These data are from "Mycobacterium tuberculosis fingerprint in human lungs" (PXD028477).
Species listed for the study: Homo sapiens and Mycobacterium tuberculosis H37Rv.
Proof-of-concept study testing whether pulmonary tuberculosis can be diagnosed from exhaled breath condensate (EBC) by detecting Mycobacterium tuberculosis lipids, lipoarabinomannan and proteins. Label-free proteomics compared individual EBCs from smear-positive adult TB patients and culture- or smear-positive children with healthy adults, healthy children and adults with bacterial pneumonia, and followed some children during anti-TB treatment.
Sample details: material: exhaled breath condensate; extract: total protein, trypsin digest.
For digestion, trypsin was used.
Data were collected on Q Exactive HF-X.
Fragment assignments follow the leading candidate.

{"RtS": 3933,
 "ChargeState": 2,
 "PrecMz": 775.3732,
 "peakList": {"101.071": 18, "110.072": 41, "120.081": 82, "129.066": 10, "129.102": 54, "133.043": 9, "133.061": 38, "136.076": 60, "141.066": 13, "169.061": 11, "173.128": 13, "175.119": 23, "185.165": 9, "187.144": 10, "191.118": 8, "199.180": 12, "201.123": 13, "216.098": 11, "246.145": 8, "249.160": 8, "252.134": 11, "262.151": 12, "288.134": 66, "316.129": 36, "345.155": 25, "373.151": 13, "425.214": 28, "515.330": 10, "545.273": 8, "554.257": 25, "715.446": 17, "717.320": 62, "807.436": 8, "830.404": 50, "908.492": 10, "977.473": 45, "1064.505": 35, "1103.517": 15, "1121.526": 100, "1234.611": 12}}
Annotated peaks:
| m/z | ion |
|---|---|
| 120.081 | imm(F) |
| 136.076 | imm(Y) |
| 141.066 | a2+ |
| 169.061 | b2+ |
| 175.119 | y1+ |
| 262.151 | y2+ |
| 288.134 | a3+ |
| 316.129 | b3+ |
| 425.214 | y3+ |
| 554.257 | y4+ |
| 717.320 | y5+ |
| 830.404 | y6+ |
| 977.473 | y7+ |
| 1064.505 | y8+ |
| 1103.517 | y9-H2O+ |
| 1121.526 | y9+ |
| 1234.611 | y10+ |
Peptide call: D(-18.01)AFLGSFLYEYSR
Match probability: 85%
Lower-ranked matches: something else 15%
Mods: dehydration on D1
Formula: C74H100N16O21
Mass error: +4.5 ppm
Share of listed intensity explained: 65%
Cleavages seen: 11 of 12
From protein: Albumin (ALB, P02769)
Taxon: Bos taurus
Neutral mass: 1548.732 Da
Stretches of unproven order: D1-A2